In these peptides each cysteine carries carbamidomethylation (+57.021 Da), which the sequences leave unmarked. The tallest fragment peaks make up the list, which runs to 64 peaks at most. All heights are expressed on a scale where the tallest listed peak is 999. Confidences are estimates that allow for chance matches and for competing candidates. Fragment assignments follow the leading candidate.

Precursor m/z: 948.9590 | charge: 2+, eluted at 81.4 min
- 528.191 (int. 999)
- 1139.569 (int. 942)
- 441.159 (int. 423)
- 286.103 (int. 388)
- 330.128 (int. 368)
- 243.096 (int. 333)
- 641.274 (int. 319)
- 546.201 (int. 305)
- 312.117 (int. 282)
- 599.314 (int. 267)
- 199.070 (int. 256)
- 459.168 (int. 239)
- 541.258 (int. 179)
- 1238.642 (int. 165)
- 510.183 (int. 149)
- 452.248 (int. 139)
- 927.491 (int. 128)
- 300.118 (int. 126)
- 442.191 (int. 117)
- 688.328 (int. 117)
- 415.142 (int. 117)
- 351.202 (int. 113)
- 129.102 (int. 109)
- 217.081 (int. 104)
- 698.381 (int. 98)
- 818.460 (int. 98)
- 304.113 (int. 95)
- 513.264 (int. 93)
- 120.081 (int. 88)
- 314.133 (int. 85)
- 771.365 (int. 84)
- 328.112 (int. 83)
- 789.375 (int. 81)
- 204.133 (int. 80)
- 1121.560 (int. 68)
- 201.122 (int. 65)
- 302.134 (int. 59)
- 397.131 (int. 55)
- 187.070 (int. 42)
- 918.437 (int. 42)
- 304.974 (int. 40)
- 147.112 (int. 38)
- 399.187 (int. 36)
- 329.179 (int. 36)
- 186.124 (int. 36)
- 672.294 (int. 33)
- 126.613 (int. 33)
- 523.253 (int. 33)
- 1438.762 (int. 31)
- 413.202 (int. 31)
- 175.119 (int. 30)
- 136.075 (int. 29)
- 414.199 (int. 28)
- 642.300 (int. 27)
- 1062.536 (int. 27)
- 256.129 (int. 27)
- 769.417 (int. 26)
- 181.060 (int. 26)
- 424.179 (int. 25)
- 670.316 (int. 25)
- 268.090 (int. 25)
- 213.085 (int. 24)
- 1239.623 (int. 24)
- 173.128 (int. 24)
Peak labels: 147.112 -> y1, 204.133 -> y2, 351.202 -> y3, 452.248 -> y4, 599.314 -> y5, 698.381 -> y6, 769.417 -> y7, 927.491 -> y9, 1139.569 -> y11, 1238.642 -> y12, 1438.762 -> y14, 243.096 -> b2, 330.128 -> b3, 459.168 -> b4, 546.201 -> b5, 129.102 -> y1-H2O, 186.124 -> y2-H2O, 1121.560 -> y11-H2O, 312.117 -> b3-H2O, 441.159 -> b4-H2O, 528.191 -> b5-H2O, 641.274 -> b6-H2O, 302.134 -> a3, 173.128 -> SL-CO internal, 199.070 -> ES-H2O internal, 201.122 -> SL internal, 213.085 -> PD internal, 217.081 -> ES internal, 286.103 -> SES-H2O internal, 304.113 -> SES internal, 314.133 -> PDT internal, 329.179 -> TGAV internal, 413.202 -> VPDT internal, 442.191 -> PDTGA internal, 541.258 -> PDTGAV internal, 120.081 -> imm. F
Possible identities:
#1 [+42.0106]-AESESLVPDTGAVFTFGK (confidence 99%)
Chemical formula: C85H129N19O30; Calculated monoisotopic mass: 1895.9153 Da; Precursor mass error: -6.2 ppm; Intensity explained: 82%; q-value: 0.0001; From protein: X-linked retinitis pigmentosa GTPase regulator (Rpgr, Q9R0X5); Residues: 2-19; Protein's organism: Mus musculus; Observed mass: 1895.903 Da

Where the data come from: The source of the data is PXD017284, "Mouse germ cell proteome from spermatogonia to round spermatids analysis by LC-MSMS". The material is from Mus musculus. Recorded for this sample: material: male germ cells; fraction: fraction 2. The protease used was trypsin. Tandem mass spectra were obtained on Q Exactive HF by means of HCD fragmentation.